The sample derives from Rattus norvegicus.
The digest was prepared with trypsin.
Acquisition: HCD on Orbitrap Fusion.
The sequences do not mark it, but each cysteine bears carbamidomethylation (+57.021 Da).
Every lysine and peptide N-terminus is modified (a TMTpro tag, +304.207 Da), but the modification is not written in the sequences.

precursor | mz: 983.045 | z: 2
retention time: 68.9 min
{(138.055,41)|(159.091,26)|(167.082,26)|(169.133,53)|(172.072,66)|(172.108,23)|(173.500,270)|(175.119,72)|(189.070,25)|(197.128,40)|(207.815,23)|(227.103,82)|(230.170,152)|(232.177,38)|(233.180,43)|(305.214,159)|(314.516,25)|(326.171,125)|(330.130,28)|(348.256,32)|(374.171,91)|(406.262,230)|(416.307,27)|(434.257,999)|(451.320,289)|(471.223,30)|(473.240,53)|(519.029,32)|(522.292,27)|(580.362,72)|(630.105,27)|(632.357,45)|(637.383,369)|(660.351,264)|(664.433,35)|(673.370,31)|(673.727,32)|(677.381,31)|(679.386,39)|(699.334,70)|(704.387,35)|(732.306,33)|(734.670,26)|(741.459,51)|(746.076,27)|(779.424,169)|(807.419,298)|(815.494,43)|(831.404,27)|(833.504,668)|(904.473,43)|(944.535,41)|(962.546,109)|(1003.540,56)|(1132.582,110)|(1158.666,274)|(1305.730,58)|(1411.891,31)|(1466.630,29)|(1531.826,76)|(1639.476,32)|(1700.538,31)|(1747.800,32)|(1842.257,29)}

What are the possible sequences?
EPEFPVEPVGEK
Confidence: firm

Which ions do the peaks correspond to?
- 169.133: int(PV-CO)
- 197.128: int(PV)
- 227.103: int(PE)
- 305.214: intact tag
- 326.171: int(PVE)
- 374.171: int(PEF)
- 406.262: a1
- 434.257: b1
- 451.320: y1
- 471.223: int(PEFP)
- 473.240: int(EFPV)
- 522.292: int(PVEPV)
- 580.362: y2
- 632.357: a3
- 637.383: y3
- 660.351: b3
- 699.334: int(PEFPVE)
- 779.424: a4
- 807.419: b4
- 815.494: y5-H2O
- 833.504: y5
- 904.473: b5
- 944.535: y6-H2O
- 962.546: y6
- 1003.540: b6
- 1132.582: b7
- 1158.666: y8
- 1305.730: y9
- 1531.826: y11

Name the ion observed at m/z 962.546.
Ion y6 is the peak at m/z 962.546: the last 6 residues (EPVGEK), charge 1+.